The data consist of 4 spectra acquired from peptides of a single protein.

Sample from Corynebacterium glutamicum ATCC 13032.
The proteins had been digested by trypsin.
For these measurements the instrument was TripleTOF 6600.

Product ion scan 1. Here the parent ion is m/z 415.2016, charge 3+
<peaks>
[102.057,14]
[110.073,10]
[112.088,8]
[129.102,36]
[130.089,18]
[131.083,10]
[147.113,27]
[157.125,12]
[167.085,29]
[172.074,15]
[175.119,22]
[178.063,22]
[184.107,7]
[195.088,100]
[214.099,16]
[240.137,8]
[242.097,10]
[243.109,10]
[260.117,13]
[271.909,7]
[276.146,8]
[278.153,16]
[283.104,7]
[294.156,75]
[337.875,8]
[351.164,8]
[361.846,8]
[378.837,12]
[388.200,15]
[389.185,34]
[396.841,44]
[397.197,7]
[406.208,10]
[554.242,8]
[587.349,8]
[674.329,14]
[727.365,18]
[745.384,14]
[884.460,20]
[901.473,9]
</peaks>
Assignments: b2 at 195.088; b3 at 294.156; y1-18 at 129.102; y3-17 at 389.185; y1 at 147.113; y1-17 at 130.089; y2 at 278.153; y3-18 at 388.200; imm. H at 110.073; y3 at 406.208; b3-18 at 276.146; b5 at 554.242
Sequence: GHVMENGIQMK (confidence 99%)

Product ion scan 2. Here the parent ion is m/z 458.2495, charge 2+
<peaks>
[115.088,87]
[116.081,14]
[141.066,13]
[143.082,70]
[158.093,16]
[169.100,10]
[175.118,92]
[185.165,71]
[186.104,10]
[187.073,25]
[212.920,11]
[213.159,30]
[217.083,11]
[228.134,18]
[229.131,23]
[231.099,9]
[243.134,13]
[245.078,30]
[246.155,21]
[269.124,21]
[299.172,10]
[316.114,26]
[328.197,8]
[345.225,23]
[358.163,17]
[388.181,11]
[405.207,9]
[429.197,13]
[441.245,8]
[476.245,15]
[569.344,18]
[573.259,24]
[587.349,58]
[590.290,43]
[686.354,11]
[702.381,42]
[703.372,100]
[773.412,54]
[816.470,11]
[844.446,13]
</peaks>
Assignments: y1 at 175.118; a2 at 115.088; internal-LV-28 at 185.165; b2 at 143.082; y5 at 587.349; y7 at 773.412; y6 at 702.381; internal-DE at 245.078; internal-LV at 213.159; internal-ADE at 316.114; internal-AD at 187.073; y2-17 at 229.131; y3 at 345.225; y2 at 246.155; y5-18 at 569.344; y1-17 at 158.093; internal-EL at 243.134; internal-ADEL at 429.197; y8 at 844.446; internal-DE-28 at 217.083; y3-17 at 328.197
Sequence: AAADELVAR (confidence 99%)

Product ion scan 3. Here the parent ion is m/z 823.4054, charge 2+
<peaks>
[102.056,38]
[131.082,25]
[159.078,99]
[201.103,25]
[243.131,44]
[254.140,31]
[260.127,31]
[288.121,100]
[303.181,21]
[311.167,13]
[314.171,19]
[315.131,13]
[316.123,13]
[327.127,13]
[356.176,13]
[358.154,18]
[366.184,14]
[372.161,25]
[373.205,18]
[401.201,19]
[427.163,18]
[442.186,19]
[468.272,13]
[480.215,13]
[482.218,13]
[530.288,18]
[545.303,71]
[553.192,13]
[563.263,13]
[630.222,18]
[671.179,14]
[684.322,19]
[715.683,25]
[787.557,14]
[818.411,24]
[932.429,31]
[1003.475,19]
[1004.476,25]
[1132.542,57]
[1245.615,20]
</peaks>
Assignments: b3 at 288.121; b2 at 159.078; y5 at 545.303; y11 at 1132.542; imm. E at 102.056; a3 at 260.127; y9 at 932.429; a2 at 131.082; y8 at 818.411; y3 at 303.181; y12 at 1245.615; internal-AEI at 314.171; b4 at 401.201; y10 at 1003.475; internal-EAN at 315.131
Sequence: SAEIIEANASDIEAGR (confidence 99%)

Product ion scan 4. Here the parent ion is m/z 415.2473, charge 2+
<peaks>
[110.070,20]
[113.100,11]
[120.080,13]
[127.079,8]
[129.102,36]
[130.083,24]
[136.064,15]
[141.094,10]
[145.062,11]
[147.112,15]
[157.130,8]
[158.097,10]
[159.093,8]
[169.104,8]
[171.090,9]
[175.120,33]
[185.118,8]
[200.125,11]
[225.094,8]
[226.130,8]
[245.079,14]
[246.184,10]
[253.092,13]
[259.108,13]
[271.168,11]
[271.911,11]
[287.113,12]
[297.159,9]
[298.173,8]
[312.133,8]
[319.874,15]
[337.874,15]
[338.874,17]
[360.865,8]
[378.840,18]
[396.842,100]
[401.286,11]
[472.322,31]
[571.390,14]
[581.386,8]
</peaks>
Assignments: y1 at 175.120; y4 at 472.322; y5 at 571.390; b3 at 259.108; b2 at 145.062; y3 at 401.286
Sequence: SGNVALLR (confidence 99%)

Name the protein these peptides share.
Gamma-glutamyl phosphate reductase (proA, P0C1E0).

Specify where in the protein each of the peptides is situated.
AAADELVAR (47-55), SAEIIEANASDIEAGR (56-71), GHVMENGIQMK (113-123), SGNVALLR (153-160).

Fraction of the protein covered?
The coverage comes to 44 of 432 residues, or 10%.